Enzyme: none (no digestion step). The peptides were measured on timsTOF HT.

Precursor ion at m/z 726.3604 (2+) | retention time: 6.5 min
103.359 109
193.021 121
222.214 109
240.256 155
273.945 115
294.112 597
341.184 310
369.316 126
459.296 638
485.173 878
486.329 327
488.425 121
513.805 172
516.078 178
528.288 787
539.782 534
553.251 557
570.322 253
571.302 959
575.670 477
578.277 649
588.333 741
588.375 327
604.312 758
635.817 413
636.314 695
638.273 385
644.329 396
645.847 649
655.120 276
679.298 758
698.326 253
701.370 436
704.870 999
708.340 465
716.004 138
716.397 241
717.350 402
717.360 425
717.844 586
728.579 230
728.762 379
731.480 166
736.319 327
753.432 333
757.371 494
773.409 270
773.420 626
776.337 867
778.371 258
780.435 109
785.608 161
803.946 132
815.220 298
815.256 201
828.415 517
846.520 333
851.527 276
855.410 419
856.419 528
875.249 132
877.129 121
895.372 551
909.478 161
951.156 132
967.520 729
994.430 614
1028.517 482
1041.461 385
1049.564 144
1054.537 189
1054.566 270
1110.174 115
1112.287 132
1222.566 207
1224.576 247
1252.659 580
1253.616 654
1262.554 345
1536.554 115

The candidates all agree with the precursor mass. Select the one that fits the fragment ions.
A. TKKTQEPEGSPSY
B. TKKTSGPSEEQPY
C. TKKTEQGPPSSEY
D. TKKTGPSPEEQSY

Select C (TKKTEQGPPSSEY). Matched b and y ions per candidate: 5 for A, 3 for B, 11 for C and 3 for D.

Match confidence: 99%
Matched peaks:
b4	459.30
b5-H2O	570.32
b11(2+)	571.30
b5	588.33
b12(2+)	635.82
y6	679.30
b6	716.40
precursor-H2O(2+)	717.35
precursor-NH3(2+)	717.84
y7	736.32
b7	773.42
b9	967.52
b10	1054.57
y11	1222.57
b12-NH3	1253.62